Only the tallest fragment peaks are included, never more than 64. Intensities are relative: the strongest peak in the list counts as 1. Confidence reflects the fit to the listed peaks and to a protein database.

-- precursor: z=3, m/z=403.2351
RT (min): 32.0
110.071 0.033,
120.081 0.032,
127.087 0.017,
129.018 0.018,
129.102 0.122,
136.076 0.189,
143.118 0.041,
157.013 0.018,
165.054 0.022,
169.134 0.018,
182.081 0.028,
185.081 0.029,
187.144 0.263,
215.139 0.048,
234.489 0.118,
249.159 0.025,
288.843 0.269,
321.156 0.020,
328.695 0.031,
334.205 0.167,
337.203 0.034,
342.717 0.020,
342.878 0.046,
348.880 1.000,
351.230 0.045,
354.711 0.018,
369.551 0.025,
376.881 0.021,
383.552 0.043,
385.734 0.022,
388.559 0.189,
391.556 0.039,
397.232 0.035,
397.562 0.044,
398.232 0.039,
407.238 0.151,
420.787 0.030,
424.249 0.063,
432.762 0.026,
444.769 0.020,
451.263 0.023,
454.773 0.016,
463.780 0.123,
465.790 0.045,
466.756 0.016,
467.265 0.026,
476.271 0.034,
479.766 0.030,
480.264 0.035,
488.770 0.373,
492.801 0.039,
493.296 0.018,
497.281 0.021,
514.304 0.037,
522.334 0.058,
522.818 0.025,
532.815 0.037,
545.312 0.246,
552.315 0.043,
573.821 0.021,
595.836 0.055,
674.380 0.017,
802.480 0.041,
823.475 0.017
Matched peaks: [(182.081, "y1"), (451.263, "y3"), (552.315, "y4"), (354.711, "y5^2"), (432.762, "y6^2"), (288.843, "y6^3"), (497.281, "y7^2"), (369.551, "y8^3"), (215.139, "b2"), (328.695, "b5^2"), (321.156, "y2-17"), (424.249, "y6-17^2"), (488.770, "y7-17^2"), (545.312, "y8-17^2"), (187.144, "a2"), (397.232, "p-18^3"), (397.562, "p-17^3"), (136.076, "immonium Y")]
Likeliest peptide: TLERRTLRY, probability 99%
Calculated mass: 1206.6833 Da; Bonds covered: 7 of 8; Source protein: Protein WWC3 (WWC3, Q9ULE0); Position in protein: 1066-1074; Precursor neutral mass: 1206.683 Da; Residues whose order the peaks leave open: L7-R8

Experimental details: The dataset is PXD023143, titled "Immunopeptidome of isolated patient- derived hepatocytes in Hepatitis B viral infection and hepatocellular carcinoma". Origin (species): Homo sapiens. Sample conditions: extract: HLA-I bound peptides (immunoprecipitation). No enzymatic digestion preceded the measurement of these peptides. Fragmentation: HCD; instrument: Orbitrap Fusion Lumos.